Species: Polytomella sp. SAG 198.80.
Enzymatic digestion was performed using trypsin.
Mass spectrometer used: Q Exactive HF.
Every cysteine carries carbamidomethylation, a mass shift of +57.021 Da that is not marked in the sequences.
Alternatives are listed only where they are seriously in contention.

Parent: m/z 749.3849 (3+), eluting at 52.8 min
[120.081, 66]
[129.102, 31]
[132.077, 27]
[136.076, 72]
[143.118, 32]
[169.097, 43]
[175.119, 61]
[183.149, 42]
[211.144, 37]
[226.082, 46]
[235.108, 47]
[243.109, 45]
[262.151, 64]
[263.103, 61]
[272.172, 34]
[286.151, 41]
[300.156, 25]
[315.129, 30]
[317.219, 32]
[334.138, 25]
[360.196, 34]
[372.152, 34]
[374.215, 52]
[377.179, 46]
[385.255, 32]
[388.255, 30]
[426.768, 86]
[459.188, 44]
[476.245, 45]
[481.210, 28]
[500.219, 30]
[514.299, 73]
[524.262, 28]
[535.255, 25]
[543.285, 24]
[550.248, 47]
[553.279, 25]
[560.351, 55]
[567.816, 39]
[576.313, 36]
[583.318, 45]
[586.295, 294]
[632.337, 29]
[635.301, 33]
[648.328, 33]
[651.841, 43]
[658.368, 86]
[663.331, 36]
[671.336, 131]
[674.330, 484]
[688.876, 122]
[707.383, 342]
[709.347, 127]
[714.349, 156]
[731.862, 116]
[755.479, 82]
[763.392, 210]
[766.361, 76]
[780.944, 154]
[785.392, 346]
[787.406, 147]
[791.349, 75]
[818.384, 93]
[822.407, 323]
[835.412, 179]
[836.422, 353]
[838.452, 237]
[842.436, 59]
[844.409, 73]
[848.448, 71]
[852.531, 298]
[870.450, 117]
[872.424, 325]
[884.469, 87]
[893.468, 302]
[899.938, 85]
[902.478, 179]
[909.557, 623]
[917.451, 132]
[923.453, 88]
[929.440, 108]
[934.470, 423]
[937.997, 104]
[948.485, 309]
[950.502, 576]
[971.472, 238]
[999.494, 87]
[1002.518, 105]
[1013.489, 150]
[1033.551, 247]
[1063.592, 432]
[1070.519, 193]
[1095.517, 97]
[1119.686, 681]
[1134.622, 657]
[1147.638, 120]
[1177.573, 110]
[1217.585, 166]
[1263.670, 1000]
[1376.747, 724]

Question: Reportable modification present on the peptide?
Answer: No modifications to list.

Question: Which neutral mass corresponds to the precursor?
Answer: It is 2245.133 Da, since (m/z − 1.00728) × 3 gives that value.

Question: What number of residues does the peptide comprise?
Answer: The peptide has 20 residues.

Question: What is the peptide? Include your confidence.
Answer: NQEAQDALLEALKDNSALFR
Posterior probability: 0.99

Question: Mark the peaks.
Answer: 1263.670 y11 | 1376.747 y12 | 1134.622 y10 | 950.502 y8 | 1063.592 y9 | 707.383 y6 | 822.407 y7 | 893.468 y16-H2O^2+ | 838.452 y15^2+ | 902.478 y16^2+ | 780.944 y14^2+ | 688.876 y12^2+ | 1002.518 y18^2+ | 937.997 y17^2+ | 120.081 imm. F | 175.119 y1 | 226.082 b2-NH3 | 243.109 b2 | 567.816 y10^2+ | 576.313 y5-NH3 | 372.152 b3 | 315.129 AQD internal | 632.337 y11^2+ | 300.156 DAL internal

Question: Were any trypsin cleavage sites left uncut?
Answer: missed=1; after K13.

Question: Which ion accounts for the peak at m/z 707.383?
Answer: m/z: 707.383 | Ion: y6 | Description: the last 6 residues (NSALFR), charge 1+

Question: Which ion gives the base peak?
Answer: m/z 1263.670 is assigned as y11, that is, the last 11 residues (EALKDNSALFR), charge 1+.

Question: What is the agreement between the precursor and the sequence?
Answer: theoretical_mz=749.3852; error=-0.4 ppm.